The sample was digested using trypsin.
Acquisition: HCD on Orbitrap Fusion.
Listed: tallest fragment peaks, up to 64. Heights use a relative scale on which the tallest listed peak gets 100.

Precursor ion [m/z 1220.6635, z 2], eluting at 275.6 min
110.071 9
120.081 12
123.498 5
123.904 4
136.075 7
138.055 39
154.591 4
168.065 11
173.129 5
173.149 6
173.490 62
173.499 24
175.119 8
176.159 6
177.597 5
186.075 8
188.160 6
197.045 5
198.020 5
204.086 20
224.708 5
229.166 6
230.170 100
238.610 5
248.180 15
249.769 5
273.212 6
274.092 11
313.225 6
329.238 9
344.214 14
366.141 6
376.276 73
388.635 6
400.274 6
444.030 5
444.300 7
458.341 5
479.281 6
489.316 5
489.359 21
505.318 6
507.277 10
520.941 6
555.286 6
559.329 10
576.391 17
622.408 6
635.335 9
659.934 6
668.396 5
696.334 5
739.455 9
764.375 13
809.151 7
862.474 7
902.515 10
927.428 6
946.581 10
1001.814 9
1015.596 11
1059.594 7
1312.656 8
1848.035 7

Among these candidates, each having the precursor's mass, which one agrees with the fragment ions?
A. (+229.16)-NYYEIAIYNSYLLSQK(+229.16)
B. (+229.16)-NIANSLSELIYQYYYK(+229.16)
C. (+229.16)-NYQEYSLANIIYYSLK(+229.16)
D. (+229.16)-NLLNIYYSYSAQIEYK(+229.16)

C, sequence (+229.16)-NYQEYSLANIIYYSLK(+229.16). Ion types: b and y; matched: 3 for A, 2 for B, 11 for C and 2 for D.

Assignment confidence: 99%
Peak identities:
136.075,immonium Y
230.170,tag ion
344.214,b1
376.276,y1
479.281,a2
489.359,y2
507.277,b2
576.391,y3
635.335,b3
739.455,y4
764.375,b4
902.515,y5
927.428,b5
1015.596,y6